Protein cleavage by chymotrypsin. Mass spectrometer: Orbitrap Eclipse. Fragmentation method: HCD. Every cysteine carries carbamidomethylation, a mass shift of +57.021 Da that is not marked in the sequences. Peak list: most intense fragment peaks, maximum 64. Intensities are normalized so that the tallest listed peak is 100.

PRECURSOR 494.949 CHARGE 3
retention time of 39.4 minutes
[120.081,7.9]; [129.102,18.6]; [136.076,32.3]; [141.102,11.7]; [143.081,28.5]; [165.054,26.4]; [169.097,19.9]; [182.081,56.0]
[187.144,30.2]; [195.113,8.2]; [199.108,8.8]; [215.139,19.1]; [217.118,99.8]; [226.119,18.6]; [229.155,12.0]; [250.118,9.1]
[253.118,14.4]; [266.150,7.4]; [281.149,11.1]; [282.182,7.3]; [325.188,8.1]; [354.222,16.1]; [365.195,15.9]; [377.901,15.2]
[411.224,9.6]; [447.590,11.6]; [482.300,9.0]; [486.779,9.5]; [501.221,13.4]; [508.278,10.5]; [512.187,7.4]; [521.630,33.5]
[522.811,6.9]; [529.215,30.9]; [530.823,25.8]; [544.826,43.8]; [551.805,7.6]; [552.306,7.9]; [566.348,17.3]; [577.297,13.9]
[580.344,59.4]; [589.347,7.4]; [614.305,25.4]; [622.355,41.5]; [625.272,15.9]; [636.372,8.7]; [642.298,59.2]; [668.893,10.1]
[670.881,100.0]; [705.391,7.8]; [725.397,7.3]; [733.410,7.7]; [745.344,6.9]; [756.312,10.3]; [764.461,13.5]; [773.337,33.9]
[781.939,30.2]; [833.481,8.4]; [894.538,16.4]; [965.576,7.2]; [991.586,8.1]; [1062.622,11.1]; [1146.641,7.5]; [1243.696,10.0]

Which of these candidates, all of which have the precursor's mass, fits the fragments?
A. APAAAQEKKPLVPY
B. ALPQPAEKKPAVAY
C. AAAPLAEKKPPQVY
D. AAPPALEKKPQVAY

D.

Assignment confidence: 99%
What each peak is: imm Y 136.076, b2 143.081, y1 182.081, y2 253.118, int APP 266.150, int PAL 282.182, int PQV 325.188, int PALE 411.224, y12^3 447.590, int PPALE 508.278, y5 577.297, y11^2 622.355, int PPALEK 636.372, y12^2 670.881, y6 705.391, y7 833.481, y10 1146.641, y11 1243.696